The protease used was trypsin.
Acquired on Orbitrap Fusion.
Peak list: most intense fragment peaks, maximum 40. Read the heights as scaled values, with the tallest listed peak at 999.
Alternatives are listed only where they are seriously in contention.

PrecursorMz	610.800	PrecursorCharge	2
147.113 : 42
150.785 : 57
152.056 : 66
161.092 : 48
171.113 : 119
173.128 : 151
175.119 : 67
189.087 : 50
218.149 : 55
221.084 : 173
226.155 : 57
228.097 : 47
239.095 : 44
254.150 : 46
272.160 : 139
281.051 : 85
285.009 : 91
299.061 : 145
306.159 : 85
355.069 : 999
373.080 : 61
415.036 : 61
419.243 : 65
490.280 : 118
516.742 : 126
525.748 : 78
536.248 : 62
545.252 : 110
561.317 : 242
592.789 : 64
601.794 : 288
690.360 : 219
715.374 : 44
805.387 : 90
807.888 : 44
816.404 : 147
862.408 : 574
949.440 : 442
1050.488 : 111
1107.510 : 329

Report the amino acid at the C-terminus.
It is arginine (R).

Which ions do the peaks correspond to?
175.119  y1+
306.159  y2+
419.243  y3+
490.280  y4+
561.317  y5+
690.360  y6+
805.387  y7+
862.408  y8+
949.440  y9+
1050.488  y10+
525.748  y10++
1107.510  y11+
171.113  b2+
272.160  b3+
516.742  y10-H2O++
545.252  y11-H2O++
254.150  b3-H2O+
601.794  precursor-H2O++
161.092  internal TS-CO
189.087  internal TS

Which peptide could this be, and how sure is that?
LGTSGDEAALMR 0.99